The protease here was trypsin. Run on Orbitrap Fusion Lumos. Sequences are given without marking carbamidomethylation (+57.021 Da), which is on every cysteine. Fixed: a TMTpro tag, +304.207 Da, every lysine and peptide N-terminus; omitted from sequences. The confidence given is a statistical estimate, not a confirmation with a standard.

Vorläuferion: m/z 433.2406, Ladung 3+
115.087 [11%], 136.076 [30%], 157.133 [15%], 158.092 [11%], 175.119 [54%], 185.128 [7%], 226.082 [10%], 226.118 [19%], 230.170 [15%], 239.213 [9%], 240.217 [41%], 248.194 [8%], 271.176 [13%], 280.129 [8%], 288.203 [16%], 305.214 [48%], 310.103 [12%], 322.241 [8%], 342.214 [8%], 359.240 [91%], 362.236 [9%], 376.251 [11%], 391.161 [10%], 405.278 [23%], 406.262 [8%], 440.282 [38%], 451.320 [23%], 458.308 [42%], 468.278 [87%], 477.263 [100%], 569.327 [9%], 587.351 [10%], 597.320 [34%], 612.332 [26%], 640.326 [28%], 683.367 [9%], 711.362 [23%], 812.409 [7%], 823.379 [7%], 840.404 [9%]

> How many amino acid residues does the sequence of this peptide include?
8 residues in total.

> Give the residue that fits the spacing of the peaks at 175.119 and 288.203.
The match is leucine or isoleucine (L/I): gap 113.084, residue mass 113.084.

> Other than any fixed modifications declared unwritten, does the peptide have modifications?
No.

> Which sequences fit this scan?
  YENEVALR [firm]

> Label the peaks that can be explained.
immonium Y 136.076, int. AL-CO 157.133, y1-NH3 158.092, y1 175.119, int. AL 185.128, y2-NH3 271.176, y2 288.203, intact tag 305.214, y3-NH3 342.214, y3 359.240, a1 440.282, y4 458.308, b1 468.278, a2 569.327, y5 587.351, b2 597.320, a3 683.367, b3 711.362, a4 812.409, b4-NH3 823.379, b4 840.404

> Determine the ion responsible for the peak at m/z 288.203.
The annotation at m/z 288.203 is y2, which stands for the last 2 residues (LR), charge 1+.